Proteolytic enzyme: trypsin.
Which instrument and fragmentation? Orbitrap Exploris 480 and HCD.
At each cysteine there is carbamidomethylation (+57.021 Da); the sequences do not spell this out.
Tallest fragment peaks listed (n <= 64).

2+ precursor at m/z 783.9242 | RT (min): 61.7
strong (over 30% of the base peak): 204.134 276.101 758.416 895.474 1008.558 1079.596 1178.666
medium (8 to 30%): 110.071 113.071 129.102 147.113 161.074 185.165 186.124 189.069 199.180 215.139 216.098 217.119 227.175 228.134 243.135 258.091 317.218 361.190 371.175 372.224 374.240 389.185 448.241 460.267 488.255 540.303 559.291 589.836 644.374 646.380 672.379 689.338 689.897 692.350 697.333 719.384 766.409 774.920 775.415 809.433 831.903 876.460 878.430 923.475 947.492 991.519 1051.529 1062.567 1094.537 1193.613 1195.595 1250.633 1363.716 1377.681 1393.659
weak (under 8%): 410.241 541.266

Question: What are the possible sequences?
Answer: GMSLVALHNGGGVGIGK
How sure: 0.95

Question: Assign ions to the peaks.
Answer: 110.071 immonium H, 129.102 y1-H2O, 147.113 y1, 161.074 a2, 186.124 y2-H2O, 189.069 b2, 204.134 y2, 228.134 int GIG, 258.091 b3-H2O, 276.101 b3, 317.218 y3, 361.190 a4, 371.175 b4-H2O, 374.240 y4, 389.185 b4, 448.241 y10^2, 488.255 b5, 540.303 y12^2, 559.291 b6, 589.836 y13^2, 644.374 y8, 646.380 y14^2, 672.379 b7, 689.897 y15^2, 758.416 y9, 774.920 prec-H2O^2, 775.415 prec-NH3^2, 809.433 b8, 895.474 y10, 923.475 b9, 1008.558 y11, 1062.567 y12-NH3, 1079.596 y12, 1094.537 b12, 1178.666 y13, 1193.613 b13, 1250.633 b14, 1363.716 b15